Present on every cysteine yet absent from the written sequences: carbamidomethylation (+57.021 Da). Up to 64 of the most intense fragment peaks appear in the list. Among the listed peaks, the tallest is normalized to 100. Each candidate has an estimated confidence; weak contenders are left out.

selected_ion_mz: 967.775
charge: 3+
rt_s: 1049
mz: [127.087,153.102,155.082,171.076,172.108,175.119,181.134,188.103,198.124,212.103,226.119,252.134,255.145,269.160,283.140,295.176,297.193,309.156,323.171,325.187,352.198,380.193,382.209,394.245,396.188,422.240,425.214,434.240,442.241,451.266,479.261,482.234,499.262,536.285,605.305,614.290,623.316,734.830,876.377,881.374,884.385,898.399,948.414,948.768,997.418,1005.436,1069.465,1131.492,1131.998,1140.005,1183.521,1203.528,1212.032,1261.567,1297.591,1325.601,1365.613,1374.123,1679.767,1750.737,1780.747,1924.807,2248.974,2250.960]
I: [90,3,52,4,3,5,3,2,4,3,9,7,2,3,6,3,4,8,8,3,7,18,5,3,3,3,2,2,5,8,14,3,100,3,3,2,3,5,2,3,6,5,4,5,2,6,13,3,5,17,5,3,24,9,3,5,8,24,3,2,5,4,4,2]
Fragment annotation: {"y1 +R": 175.12, "y4 +PP[Oxidation]G": 442.24, "y5 +G": 499.26, "y6 +D": 614.29, "y9 +P[Oxidation]GN": 898.40, "y11 +GN": 1069.47, "y15²⁺": 734.83, "y18²⁺ +P[Oxidation]GE": 884.39, "y20²⁺ +GA": 948.41, "y21²⁺ +N": 1005.44, "y24²⁺ +P[Oxidation]GV": 1140.01, "y25²⁺ +S": 1183.52, "y26²⁺ +G": 1212.03, "y27²⁺ +V": 1261.57, "y29²⁺ +GA": 1325.60, "y30²⁺ +P": 1374.12, "y31³⁺ +P": 948.77, "b2 +GP": 155.08, "b3 +P": 252.13, "b4 +G": 309.16, "b5 +A": 380.19, "b6 +V": 479.26, "b7 +G": 536.29, "b8 +S": 623.32, "y4-NH3": 425.21, "y5-NH3": 482.23, "y9-NH3": 881.37, "y18-NH3": 1750.74, "y24-NH3²⁺": 1131.49, "y26-NH3²⁺": 1203.53, "y30-NH3²⁺": 1365.61, "b8-H2O": 605.31, "a2": 127.09, "a5": 352.20, "a6": 451.27, "P[Oxidation]G internal": 171.08, "PGA internal": 226.12, "PPGA internal": 323.17, "PGAV internal": 325.19, "PGAVG internal": 382.21, "PPGAV internal": 422.24, "y24-NH3²⁺+i": 1132.00}
Top hit: GPPGAVGSP[Oxidation]GVNGAP[Oxidation]GEAGRDGNP[Oxidation]GNDGPP[Oxidation]GR
Match confidence: likely

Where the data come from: Species: Homo sapiens. The sample: material: anterior tibialis tendon; extract: fascicle (laser capture). The digest was prepared with trypsin. The peptides were measured on Q Exactive.